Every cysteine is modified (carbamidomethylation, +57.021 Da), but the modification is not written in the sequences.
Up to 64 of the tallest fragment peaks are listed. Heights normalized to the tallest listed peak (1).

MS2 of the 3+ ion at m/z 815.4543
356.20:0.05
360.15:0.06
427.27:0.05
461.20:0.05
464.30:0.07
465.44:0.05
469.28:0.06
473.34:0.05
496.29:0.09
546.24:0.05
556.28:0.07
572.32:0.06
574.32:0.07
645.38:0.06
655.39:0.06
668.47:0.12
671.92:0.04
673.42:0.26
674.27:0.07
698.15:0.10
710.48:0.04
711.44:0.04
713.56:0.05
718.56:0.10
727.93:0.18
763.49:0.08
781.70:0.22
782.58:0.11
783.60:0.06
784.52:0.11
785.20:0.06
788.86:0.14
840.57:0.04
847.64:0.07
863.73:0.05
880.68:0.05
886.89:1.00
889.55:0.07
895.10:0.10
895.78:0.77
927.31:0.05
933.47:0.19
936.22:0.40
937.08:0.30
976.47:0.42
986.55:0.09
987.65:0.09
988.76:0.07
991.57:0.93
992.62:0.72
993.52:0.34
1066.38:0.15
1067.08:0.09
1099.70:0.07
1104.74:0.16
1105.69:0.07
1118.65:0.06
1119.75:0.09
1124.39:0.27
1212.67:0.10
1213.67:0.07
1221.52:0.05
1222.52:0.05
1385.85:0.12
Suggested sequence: TPDFIVPLTDLKIPSYEINIR
Estimated confidence: 90%
Mods: none | Monoisotopic mass: 2443.3363 Da | Precursor error: +2.0 ppm | Share of listed intensity explained: 40% | Measured neutral mass: 2443.341 Da
Identified fragments: 461.20: b4; 496.29: y8++; 556.28: b5-H2O; 574.32: b5; 645.38: a6; 655.39: b6-H2O; 673.42: b6 or y11++; 718.56: b13-H2O++; 781.70: y13++; 886.89: y15++; 936.22: y16++; 991.57: y8; 1066.38: y18++; 1099.70: b10; 1104.74: y9; 1105.69: y9 isotope; 1212.67: b11; 1213.67: b11 isotope

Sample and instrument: Sample: Gallus gallus. Recorded for this sample: strain: Lohmann Tradition laying hens; material: egg vitelline membrane; time: 0 days (freshly laid); treatment: none (freshly laid). The protease used was trypsin. What were the spectra measured on? LTQ Orbitrap Velos. The fragment scans are low resolution (about ±0.5 m/z).